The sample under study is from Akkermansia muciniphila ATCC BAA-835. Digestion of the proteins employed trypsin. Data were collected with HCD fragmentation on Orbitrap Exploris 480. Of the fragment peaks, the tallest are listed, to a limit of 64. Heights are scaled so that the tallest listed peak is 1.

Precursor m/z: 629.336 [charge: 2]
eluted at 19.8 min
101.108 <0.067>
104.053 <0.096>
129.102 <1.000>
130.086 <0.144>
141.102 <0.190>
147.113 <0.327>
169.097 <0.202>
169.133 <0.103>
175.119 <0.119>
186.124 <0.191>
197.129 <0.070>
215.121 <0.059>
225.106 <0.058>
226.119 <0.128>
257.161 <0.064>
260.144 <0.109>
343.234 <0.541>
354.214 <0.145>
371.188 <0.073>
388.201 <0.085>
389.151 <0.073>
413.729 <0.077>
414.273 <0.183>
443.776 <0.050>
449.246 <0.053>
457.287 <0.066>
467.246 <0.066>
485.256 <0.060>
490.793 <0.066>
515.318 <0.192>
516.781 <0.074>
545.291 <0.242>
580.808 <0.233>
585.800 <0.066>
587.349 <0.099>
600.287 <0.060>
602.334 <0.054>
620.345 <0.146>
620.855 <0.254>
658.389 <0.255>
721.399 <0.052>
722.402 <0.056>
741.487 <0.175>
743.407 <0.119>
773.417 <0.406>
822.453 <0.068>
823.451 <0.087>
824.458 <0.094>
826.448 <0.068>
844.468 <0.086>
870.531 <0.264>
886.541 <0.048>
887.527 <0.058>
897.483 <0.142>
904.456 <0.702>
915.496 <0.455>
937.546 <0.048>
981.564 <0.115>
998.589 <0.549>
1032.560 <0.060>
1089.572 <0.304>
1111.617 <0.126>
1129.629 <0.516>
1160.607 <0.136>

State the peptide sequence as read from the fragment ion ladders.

The neutral mass is 1256.657 Da for the 2+ precursor at m/z 629.336.

y ions read from the C-terminal end; the starting point is water plus a proton (19.018):
y1 175.119: +156.101 = R
y(n) 587.349: +412.230 = a gap, not read here
y(n) 658.389: +71.040 = A
y(n) 773.417: +115.028 = D
y(n) 904.456: +131.039 = M
y(n) 1032.560: +128.104 = K
y(n) 1089.572: +57.012 = G
y(n) 1160.607: +71.035 = A
What remains between the final y ion and the whole peptide (MH+)? 97.06 = P

The b series goes from the N-terminus, and its starting value is a proton (1.007):
b2 169.097: +168.090 = possibly A + P (order not shown)
b3 226.119: +57.022 = G
b4 354.214: +128.095 = K
b5 485.256: +131.042 = M
b6 600.287: +115.031 = D

Result: PAGKMDA(412.230 Da)R, incomplete where a mass is shown.

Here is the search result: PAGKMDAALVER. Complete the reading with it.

Gap 412.230 -> ALVE (412.232)
Whole peptide: calculated 1256.655 Da, measured 1256.657.

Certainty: 99%
Fragment annotation:
175.119 → y1 +R
587.349 → y5
658.389 → y6 +A
773.417 → y7 +D
904.456 → y8 +M
1032.560 → y9 +K
516.781 → y9²⁺
1089.572 → y10 +G
545.291 → y10²⁺
1160.607 → y11 +A
580.808 → y11²⁺
169.097 → b2 +PA
226.119 → b3 +G
354.214 → b4 +K
485.256 → b5 +M
600.287 → b6 +D
467.246 → b5-H2O
141.102 → a2
257.161 → internal AGK
388.201 → internal AGKM
389.151 → internal MDAA
101.108 → immonium K
104.053 → immonium M